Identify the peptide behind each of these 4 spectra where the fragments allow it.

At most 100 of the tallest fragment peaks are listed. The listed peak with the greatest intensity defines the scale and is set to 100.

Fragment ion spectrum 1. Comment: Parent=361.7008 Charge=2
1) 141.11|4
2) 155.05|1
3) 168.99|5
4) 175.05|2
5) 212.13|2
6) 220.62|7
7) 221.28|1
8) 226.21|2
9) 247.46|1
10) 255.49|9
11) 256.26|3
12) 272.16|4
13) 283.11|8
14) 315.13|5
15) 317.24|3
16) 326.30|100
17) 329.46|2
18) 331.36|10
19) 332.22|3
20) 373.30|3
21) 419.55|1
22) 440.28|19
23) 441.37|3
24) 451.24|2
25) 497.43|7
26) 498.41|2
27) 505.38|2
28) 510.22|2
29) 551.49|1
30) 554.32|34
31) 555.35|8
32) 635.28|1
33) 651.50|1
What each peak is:
m/z 272.16: y2 +PR
m/z 440.28: y4 +PA
m/z 220.62: y4 2+
m/z 497.43: y5 +G
m/z 554.32: y6 +G
m/z 326.30: y7 2+ +P
m/z 168.99: b2 +AP
m/z 283.11: b4 +GG
m/z 451.24: b6 +PA
m/z 141.11: a2
m/z 441.37: y4 M+1
m/z 498.41: y5 M+1
m/z 555.35: y6 M+1
Best hit: APGGPAPR
Conf.: 0.95

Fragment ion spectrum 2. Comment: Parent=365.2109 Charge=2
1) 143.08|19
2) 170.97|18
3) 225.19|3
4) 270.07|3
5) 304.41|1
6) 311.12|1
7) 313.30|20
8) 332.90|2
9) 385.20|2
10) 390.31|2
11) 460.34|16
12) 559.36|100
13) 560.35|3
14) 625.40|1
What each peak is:
m/z 460.34: y4
m/z 559.36: y5 +V
m/z 170.97: b2 +GI
m/z 270.07: b3 +V
m/z 385.20: b4 +D
m/z 143.08: a2
m/z 560.35: y5 M+1
Best hit: GIVDPTK
Conf.: 0.70

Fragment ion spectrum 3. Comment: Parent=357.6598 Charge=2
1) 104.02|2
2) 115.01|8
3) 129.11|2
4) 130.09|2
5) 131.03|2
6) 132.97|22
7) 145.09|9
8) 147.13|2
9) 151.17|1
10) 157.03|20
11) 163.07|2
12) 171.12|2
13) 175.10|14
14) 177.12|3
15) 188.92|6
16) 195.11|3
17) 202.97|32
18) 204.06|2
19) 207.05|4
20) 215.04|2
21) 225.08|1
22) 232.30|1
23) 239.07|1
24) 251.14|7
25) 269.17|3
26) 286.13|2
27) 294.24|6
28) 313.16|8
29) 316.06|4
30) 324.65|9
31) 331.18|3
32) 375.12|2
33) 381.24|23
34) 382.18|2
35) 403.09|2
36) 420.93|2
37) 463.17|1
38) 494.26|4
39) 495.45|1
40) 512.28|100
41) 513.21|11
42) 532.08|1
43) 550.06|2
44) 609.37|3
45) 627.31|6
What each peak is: no ion series assigned
Best hit: no confident match

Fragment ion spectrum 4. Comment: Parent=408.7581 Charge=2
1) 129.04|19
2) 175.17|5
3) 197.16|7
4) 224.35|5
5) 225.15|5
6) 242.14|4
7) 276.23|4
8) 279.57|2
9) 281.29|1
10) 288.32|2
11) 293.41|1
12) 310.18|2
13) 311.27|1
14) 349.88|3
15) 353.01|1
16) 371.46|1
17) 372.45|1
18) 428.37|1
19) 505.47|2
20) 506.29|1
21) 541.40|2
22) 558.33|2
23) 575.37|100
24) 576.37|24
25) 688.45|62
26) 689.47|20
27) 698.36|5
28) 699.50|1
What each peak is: no ion series assigned
Best hit: unassigned

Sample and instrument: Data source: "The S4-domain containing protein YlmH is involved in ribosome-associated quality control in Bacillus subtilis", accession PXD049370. The biological source of the sample is Bacillus subtilis subsp. subtilis str. 168. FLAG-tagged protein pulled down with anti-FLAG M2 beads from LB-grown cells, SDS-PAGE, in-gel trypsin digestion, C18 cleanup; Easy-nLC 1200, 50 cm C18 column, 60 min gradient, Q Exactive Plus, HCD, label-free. Experimental condition: strain: 168; material: cells; medium: LB; extract: anti-FLAG affinity pull-down, in-gel tryptic digest. The proteins underwent trypsin digestion. Instrument of acquisition: Q Exactive Plus. The fragment scans are low resolution (about ±0.5 m/z).